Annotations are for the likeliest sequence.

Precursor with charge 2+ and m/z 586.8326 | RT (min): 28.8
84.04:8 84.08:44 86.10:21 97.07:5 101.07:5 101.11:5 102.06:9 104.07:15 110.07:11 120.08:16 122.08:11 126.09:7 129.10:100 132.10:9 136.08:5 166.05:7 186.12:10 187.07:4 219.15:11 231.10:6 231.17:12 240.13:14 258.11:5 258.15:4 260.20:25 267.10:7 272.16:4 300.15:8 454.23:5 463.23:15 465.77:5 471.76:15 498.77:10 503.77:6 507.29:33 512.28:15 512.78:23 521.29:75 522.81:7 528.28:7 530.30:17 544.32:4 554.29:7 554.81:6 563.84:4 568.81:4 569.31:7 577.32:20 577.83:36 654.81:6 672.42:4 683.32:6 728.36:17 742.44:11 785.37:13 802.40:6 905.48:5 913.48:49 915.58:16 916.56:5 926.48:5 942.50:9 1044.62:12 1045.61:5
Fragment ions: y1 132.10 | y2 260.20 | b4 528.28 | b6 728.36 | b8 913.48 | b9^2+ 521.29 | b9-18^2+ 512.28 | b9-17^2+ 512.78 | precursor-18^2+ 577.83 | internal AEG 258.11 | Imm-E-18 84.04 | Imm-K-17 84.08 | Imm-L/I 86.10 | Imm-K 101.11 | Imm-E 102.06
Likeliest peptide: RELEAEGKKL - highly likely, 90%
Mods: none; Molecular formula: C50H89N15O17; Calculated mass: 1171.6561 Da; Matched intensity: 40%; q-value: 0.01; Observed mass: 1171.651 Da

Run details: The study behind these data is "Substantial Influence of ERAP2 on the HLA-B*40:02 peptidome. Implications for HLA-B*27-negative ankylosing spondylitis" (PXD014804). This one is from Homo sapiens. Experimental condition: strain: HMy2.C1R transfected with HLA-B*40:02; material: B lymphoblastoid cells; extract: HLA class I-bound peptides (W6/32 immunoaffinity, acid elution). The peptides were not produced by a protease digestion step. MS/MS on Q Exactive, fragmentation by HCD.